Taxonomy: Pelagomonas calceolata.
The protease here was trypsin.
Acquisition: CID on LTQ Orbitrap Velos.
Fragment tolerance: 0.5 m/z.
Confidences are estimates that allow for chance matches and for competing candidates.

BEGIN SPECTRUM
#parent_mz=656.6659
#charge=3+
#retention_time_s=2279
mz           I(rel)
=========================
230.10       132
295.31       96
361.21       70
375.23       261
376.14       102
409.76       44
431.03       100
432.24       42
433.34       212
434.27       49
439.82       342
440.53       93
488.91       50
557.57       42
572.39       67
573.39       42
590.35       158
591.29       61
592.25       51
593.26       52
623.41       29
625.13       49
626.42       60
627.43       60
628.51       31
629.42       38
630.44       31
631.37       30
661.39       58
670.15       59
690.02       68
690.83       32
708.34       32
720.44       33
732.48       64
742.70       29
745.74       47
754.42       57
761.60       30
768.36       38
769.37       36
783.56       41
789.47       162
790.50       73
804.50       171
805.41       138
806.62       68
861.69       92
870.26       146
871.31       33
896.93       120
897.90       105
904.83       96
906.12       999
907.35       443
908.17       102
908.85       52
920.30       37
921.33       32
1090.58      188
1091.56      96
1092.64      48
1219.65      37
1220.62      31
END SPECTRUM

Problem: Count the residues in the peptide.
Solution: Peptide length = 12 residues.

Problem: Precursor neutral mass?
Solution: Subtract 1.00728 from the m/z and multiply the result by 3: 1966.976 Da.

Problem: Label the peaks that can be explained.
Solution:
433.34 y2
295.31 y3++
375.23 y4++
439.82 y5++
690.02 y9++
804.50 y11++
361.21 b1
661.39 b4
789.47 b5
1090.58 b7
1219.65 b8
768.36 b10++
732.48 y4-NH3
590.35 b3 or y7++
790.50 b5 13C
1091.56 b7 13C
1220.62 b8 13C

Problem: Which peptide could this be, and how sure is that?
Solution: [TMT6plex]-MTQAQWDEC[Carbamidomethyl]RGK[TMT6plex]
Certainty: 99%

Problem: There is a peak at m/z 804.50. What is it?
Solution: The signal at m/z 804.50 is annotated y11++: the last 11 residues (TQAQWDECRGK), charge 2+.